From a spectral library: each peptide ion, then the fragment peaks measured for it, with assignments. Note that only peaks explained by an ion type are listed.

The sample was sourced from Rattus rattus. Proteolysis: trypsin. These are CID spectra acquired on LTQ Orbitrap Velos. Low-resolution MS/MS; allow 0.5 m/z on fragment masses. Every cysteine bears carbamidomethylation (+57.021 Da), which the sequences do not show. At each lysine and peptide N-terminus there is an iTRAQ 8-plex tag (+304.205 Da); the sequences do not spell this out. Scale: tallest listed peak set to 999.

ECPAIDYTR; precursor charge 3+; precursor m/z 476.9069
<peaks>
    158.2:26 y1-NH3
    175.1:32 y1
    276.3:34 y2
    297.8:166 b2++
    334.4:134 y5++
    346.3:365 b3++
    381.9:706 b4++
    418.5:744 y7++
    434.3:268 b1
    435.3:54 b1 M+1
    438.5:596 b5++
    439.3:137 y3
    495.9:70 b6++
    498.4:228 y8++
    554.3:999 y4
    555.3:252 y4 M+1
    576.3:44 b2-H2O
    594.3:665 b2
    595.3:141 b2 M+1
    628.0:67 b8++
    649.4:26 y5-H2O
    663.4:368 a3
    667.4:607 y5
    668.4:222 y5 M+1
    738.5:41 y6
    762.4:349 b4
    763.5:117 b4 M+1
    835.5:183 y7
    836.5:85 y7 M+1
</peaks>
Confidence in the match: high, 99%

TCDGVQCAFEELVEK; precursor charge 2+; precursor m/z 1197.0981
<peaks>
    451.4:281 y1
    562.4:91 y2-H2O
    580.4:305 y2
    663.3:106 b3-H2O
    679.5:159 y3
    680.5:85 y3 M+1
    681.4:999 b3
    682.4:281 b3 M+1
    738.3:258 b4
    792.6:197 y4
    793.6:87 y4 M+1
    809.5:150 a5
    837.5:377 b5
    838.5:165 b5 M+1
    921.6:182 y5
    965.5:389 b6
    966.5:133 b6 M+1
    1050.6:139 y6
    1107.7:78 b7-H2O
    1125.6:201 b7
    1126.6:134 b7 M+1
    1268.8:145 y8
    1269.7:89 y8 M+1
    1343.6:243 b9
    1344.6:201 b9 M+1
    1428.8:172 y9
    1429.7:149 y9 M+1
    1472.6:240 b10
    1473.6:213 b10 M+1
    1539.7:149 y10-NH3
    1540.8:102 y10-NH3 M+1
    1556.7:147 y10
    1557.8:117 y10 M+1
    1601.6:347 b11
    1602.6:232 b11 M+1
    1696.8:76 b12-H2O
    1712.8:976 y12
    1713.8:814 y12 M+1
    1795.9:106 b13-H2O
    1813.8:330 b13
    1814.9:405 b13 M+1
    1828.0:75 y13
    1925.9:67 b14-NH3
    1987.8:100 y14
    1988.6:102 y14 M+1
</peaks>
Confidence in the match: high, 99%

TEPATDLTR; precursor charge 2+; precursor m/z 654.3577
<peaks>
    389.3:346 y3
    390.3:66 y3 M+1
    406.4:59 b1
    504.4:51 y4
    507.3:119 a2
    517.3:159 b2-H2O
    535.3:364 b2
    536.3:53 b2 M+1
    614.5:75 b3-H2O
    773.5:999 y7
    774.5:281 y7 M+1
    884.6:67 y8-H2O
    901.6:53 b6-H2O
    902.5:197 y8
    903.6:109 y8 M+1
    919.6:304 b6
    920.5:86 b6 M+1
</peaks>
Confidence in the match: high, 99%